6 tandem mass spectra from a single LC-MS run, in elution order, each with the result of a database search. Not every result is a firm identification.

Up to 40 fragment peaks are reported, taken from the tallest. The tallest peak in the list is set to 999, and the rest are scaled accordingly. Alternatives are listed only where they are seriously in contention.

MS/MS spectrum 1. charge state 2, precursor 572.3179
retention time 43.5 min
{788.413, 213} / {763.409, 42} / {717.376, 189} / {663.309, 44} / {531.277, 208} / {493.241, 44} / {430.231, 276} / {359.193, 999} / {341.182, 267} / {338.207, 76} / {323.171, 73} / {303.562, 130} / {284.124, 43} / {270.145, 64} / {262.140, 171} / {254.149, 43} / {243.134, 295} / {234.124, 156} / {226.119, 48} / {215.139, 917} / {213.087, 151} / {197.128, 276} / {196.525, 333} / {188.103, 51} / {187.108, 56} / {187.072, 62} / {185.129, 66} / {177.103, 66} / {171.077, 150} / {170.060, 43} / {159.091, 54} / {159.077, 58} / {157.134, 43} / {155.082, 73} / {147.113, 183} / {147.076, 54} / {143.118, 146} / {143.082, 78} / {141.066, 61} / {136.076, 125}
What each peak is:
mz,ion
141.066,int(AS-18)
147.113,y(1)
157.134,int(LA-28)
159.077,int(AS)
185.129,int(LA)
187.108,int(SV)
213.087,int(PN(+0.98))
215.139,a(2)
243.134,b(2)
262.140,y(2)
270.145,int(TAP)
284.124,int(APN(+0.98))
338.207,b(3)-18
341.182,y(3)-18
359.193,y(3)
430.231,y(4)
531.277,y(5)
717.376,y(7)
788.413,y(8)
Ranking:
* ELLASVTAPN(+0.98)K, 99%
Formula: C50H86N12O18
Cleavages seen: 8 of 10

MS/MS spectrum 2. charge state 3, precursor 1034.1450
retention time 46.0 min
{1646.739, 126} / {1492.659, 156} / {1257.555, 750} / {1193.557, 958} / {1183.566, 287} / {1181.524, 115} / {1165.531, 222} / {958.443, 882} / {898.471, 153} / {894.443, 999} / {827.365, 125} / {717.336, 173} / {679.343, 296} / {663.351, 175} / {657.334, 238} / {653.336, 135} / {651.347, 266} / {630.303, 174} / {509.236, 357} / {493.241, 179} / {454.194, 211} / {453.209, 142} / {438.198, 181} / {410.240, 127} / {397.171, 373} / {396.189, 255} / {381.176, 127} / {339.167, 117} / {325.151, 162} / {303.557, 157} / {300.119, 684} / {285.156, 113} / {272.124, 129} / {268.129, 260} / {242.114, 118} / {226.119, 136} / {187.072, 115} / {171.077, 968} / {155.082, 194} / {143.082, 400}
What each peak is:
mz,ion
226.119,int(PGA)
242.114,int(P(+15.99)GA)
268.129,int(GP(+15.99)P)
300.119,int(P(+15.99)GE)
325.151,int(GP(+15.99)PG)
339.167,int(P(+15.99)PGA)
381.176,int(P(+15.99)GP(+15.99)P)
396.189,int(QGPP(+15.99))
397.171,int(PP(+15.99)GE)
438.198,int(P(+15.99)GP(+15.99)PG)
493.241,int(P(+15.99)PGAPG)
509.236,int(P(+15.99)GP(+15.99)PGA)
630.303,y(6)
651.347,a(8)
653.336,y(7)-64
679.343,b(8)
717.336,y(7)
827.365,y(17)^2
894.443,y(10)-64
958.443,y(10)
1193.557,y(13)-64
1257.555,y(13)
1646.739,y(18)-64
Ranking:
* GLP(+15.99)GP(+15.99)PGAPGPQGFQGPP(+15.99)GEP(+15.99)GEP(+15.99)GASGPM(+15.99)GPR, 15%
* GLP(+15.99)GPP(+15.99)GAPGPQGFQGP(+15.99)PGEP(+15.99)GEP(+15.99)GASGPM(+15.99)GPR, 15%
* GLP(+15.99)GPPGAP(+15.99)GPQGFQGP(+15.99)PGEP(+15.99)GEP(+15.99)GASGPM(+15.99)GPR, 5%
Too few site-determining ions to place the modification firmly.

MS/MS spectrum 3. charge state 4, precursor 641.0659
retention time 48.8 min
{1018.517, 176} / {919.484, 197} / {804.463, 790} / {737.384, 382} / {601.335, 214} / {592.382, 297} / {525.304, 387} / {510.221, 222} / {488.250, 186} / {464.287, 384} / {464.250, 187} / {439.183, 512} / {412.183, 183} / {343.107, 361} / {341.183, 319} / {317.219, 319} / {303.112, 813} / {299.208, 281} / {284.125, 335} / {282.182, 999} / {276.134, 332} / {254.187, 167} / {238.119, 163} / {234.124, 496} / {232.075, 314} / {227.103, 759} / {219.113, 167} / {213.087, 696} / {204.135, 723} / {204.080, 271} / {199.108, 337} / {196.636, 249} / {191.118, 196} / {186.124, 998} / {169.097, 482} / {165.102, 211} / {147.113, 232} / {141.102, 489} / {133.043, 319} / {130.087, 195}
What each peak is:
mz,ion
130.087,y(1)-17
133.043,imm C(cam)
141.102,b(2)-18^2
147.113,y(1)
186.124,y(2)-18
204.135,y(2)
282.182,b(2)-17
284.125,int(PDA)
299.208,b(2)
303.112,int(C(+57.02)AA)
317.219,y(3)
341.183,int(PDK)
412.183,int(PDAQ)
439.183,int(PEPD)
464.287,y(4)
488.250,int(PDKF)
510.221,int(PEPDA)
525.304,b(4)
592.382,y(5)
601.335,int(PDKFL)
737.384,b(6)
804.463,y(7)
919.484,y(8)
Ranking:
* (+57.02)-LKPEPDAQC(+57.02)AAFQEDPDKFLGK, 40%

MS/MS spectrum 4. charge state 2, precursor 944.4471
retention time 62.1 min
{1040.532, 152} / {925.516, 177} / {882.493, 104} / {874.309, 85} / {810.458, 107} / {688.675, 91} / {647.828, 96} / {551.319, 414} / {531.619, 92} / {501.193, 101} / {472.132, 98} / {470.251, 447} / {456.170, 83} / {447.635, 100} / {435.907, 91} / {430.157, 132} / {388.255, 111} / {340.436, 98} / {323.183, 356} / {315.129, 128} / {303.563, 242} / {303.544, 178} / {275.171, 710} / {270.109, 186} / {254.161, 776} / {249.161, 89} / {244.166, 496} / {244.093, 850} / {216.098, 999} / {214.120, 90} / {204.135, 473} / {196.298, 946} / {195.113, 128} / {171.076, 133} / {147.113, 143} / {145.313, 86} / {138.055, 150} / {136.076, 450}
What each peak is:
mz,ion
136.076,imm Y
147.113,y(1)
204.135,y(2)
216.098,a(2)
244.093,b(2)
275.171,y(3)
315.129,b(3)
388.255,y(4)
430.157,b(4)
501.193,b(5)
551.319,y(5)
925.516,y(9)
1040.532,y(10)
Ranking:
* (+57.02)-GEADAM(+15.99)SLDGGFIYIAGK, 70%

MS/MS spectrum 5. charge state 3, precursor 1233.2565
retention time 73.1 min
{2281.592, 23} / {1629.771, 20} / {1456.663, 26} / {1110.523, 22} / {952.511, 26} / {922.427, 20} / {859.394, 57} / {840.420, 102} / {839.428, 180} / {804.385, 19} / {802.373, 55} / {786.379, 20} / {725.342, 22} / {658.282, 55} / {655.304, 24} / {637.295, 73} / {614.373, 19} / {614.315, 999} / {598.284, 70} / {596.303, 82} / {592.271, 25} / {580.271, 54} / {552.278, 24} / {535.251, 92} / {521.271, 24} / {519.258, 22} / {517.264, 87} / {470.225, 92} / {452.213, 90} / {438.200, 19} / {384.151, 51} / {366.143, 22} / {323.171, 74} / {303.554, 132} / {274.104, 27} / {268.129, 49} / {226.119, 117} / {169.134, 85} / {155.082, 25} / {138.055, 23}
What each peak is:
mz,ion
155.082,int(GP)
226.119,int(PQ)
268.129,int(GPP(+15.99))
274.104,b(3)
323.171,int(PQP)
384.151,b(5)-18
517.264,y(4)
519.258,int(P(+15.99)GPPGP)
521.271,int(PVGPP(+15.99)G)
535.251,int(P(+15.99)P(+15.99)GPPG)
580.271,b(7)-18
596.303,y(5)-18
598.284,b(7)
614.315,y(5)
637.295,b(8)-18
655.304,b(8)
725.342,y(6)-17
839.428,y(7)
922.427,b(11)
952.511,y(8)
1456.663,b(17)
Ranking:
* TGDAGPVGPP(+15.99)GP(+15.99)P(+15.99)GPPGPPGPPSGGFDFSFLPQPP(+15.99)QEK, 15%
* TGDAGPVGP(+15.99)PGPP(+15.99)GPP(+15.99)GPPGPPSGGFDFSFLPQPP(+15.99)QEK, 15%
Too few site-determining ions to place the modification firmly.

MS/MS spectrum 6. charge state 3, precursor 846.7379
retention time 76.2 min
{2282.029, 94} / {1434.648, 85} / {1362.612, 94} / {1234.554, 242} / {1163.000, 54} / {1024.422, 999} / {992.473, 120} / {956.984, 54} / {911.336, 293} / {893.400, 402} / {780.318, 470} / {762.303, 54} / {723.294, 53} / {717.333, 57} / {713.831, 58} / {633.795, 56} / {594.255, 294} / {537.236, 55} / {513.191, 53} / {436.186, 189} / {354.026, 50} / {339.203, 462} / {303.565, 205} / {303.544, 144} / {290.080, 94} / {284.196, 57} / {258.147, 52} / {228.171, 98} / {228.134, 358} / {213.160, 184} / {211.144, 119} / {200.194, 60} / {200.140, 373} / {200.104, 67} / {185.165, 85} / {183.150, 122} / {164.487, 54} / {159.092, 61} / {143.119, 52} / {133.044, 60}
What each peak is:
mz,ion
133.044,imm C(cam)
183.150,int(LP-28)
185.165,int(LV-28)
200.104,int(QA)
211.144,int(LP)
213.160,int(LV)
258.147,y(2)-18
284.196,int(ALV)
290.080,int(C(+57.02)E)
339.203,int(PLQ)
436.186,y(3)
537.236,y(4)
594.255,y(5)
717.333,b(13)^2
723.294,y(6)
762.303,y(7)-18
780.318,y(7)
893.400,y(8)
911.336,b(8)
992.473,y(9)
1024.422,b(9)
1234.554,b(11)
1362.612,b(12)
Ranking:
* C(+39.99)YPHPGSELPLQALVLGEGTC(+57.02)EK, 65%

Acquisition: The origin of the sample is Equus caballus. Recorded for this sample: material: dentin. The peptides come from proteins digested with trypsin. Source instrument: Q Exactive HF.